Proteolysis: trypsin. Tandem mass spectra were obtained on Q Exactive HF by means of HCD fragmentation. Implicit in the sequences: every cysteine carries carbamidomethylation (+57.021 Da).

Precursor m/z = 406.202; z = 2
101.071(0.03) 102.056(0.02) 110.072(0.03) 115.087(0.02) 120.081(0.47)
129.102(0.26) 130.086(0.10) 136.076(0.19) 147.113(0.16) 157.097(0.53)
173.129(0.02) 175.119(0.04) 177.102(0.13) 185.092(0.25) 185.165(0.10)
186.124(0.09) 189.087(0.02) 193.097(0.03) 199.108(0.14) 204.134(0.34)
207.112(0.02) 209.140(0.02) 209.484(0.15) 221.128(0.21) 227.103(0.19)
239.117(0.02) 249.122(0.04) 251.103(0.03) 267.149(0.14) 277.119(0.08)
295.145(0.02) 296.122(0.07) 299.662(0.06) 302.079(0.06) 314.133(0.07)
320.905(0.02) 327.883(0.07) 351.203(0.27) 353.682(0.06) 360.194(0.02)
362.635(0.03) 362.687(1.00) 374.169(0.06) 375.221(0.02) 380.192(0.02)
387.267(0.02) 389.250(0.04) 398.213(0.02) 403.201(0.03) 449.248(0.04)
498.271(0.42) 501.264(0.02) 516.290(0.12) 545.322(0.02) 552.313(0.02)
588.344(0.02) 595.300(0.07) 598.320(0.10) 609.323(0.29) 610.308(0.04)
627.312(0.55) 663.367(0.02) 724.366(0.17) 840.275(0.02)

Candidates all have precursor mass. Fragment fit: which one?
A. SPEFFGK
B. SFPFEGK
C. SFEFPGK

Answer: A, SPEFFGK.

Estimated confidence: 0.99
Peak identities:
m/z 102.056: imm(E)
m/z 120.081: imm(F)
m/z 129.102: y1-H2O
m/z 130.086: y1-NH3
m/z 147.113: y1
m/z 157.097: a2
m/z 185.092: b2
m/z 186.124: y2-H2O
m/z 199.108: internal PE-CO
m/z 204.134: y2
m/z 227.103: internal PE
m/z 249.122: internal EF-CO
m/z 267.149: internal FF-CO
m/z 277.119: internal EF
m/z 295.145: internal FF
m/z 296.122: b3-H2O
m/z 314.133: b3
m/z 351.203: y3
m/z 353.682: y6-H2O 2+
m/z 362.687: y6 2+
m/z 374.169: internal PEF
m/z 498.271: y4
m/z 627.312: y5
m/z 724.366: y6